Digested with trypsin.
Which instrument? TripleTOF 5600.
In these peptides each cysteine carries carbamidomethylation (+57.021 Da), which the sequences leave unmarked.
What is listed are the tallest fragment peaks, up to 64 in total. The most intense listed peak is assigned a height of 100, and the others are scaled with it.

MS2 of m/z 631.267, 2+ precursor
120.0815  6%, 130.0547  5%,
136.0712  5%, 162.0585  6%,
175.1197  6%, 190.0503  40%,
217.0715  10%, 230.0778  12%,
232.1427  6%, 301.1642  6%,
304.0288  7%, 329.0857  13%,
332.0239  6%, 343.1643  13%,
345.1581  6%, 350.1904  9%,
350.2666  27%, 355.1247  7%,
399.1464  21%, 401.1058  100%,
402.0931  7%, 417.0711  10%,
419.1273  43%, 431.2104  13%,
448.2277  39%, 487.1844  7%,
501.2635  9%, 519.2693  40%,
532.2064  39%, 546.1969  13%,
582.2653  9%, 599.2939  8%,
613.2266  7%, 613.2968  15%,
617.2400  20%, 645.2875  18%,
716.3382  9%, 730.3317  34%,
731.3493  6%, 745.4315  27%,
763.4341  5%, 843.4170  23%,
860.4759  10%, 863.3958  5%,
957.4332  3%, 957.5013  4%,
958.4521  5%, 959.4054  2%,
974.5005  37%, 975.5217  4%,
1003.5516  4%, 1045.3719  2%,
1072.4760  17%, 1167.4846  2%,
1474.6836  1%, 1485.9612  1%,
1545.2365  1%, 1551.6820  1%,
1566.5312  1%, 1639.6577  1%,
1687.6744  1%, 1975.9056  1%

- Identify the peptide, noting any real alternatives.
  [Acetyl]-M[Oxidation]NDLLAFS[Phospho]GR (almost certain, 99%)

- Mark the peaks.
  120.0815 → imm(F)
162.0585 → a1
175.1197 → y1
190.0503 → b1
230.0778 → ND internal
232.1427 → y2
301.1642 → y3-H3PO4
343.1643 → NDL internal
355.1247 → b3-CH4SO
399.1464 → y3
401.1058 → b3-H2O
402.0931 → b3-NH3
419.1273 → b3
448.2277 → y4-H3PO4
519.2693 → y5-H3PO4
532.2064 → b4
546.1969 → y4
617.2400 → y5
645.2875 → b5
716.3382 → b6
730.3317 → y6
745.4315 → y7-H3PO4
843.4170 → y7
860.4759 → y8-H3PO4
863.3958 → b7
958.4521 → y8
974.5005 → y9-H3PO4
1072.4760 → y9